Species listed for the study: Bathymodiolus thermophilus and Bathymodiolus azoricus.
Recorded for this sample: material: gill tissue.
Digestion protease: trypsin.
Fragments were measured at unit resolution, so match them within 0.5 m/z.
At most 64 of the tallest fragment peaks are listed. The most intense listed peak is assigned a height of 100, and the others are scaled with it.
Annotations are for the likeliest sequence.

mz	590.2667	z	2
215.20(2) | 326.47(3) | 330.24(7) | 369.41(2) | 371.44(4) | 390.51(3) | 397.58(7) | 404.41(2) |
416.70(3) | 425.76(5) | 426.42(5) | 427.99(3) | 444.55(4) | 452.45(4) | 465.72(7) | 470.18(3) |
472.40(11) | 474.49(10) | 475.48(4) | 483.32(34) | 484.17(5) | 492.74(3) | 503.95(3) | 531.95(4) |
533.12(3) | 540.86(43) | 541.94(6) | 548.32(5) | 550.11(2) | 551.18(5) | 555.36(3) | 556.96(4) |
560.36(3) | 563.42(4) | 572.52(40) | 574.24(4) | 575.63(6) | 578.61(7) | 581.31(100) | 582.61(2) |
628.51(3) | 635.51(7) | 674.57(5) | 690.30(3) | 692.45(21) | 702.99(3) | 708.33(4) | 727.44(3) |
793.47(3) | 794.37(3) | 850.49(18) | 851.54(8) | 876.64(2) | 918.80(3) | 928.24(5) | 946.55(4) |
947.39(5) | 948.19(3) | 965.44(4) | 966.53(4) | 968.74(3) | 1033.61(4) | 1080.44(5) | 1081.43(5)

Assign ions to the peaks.
| m/z | ion |
|---|---|
| 371.44 | y3 |
| 472.40 | y4 |
| 692.45 | y6 |
| 793.47 | y7 |
| 850.49 | y8 |
| 965.44 | y9 |
| 483.32 | y9^2+ |
| 540.86 | y10^2+ |
| 215.20 | b2 |
| 330.24 | b3 |
| 708.33 | b7 |
| 946.55 | b9 |
| 1033.61 | b10 |
| 474.49 | y9-H2O^2+ |
| 690.30 | b7-H2O |
| 581.31 | p-H2O^2+ |
| 851.54 | y8 isotope |

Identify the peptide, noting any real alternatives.
VDDGTGYTHSK
Probability: 99%

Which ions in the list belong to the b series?
b2, b3, b7, b9 and b10.

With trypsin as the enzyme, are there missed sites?
None.

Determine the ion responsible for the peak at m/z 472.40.
The signal at m/z 472.40 corresponds to y4, namely the last 4 residues (THSK), charge 1+.

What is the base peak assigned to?
That's p-H2O^2+ at m/z 581.31, in other words the whole peptide after loss of water.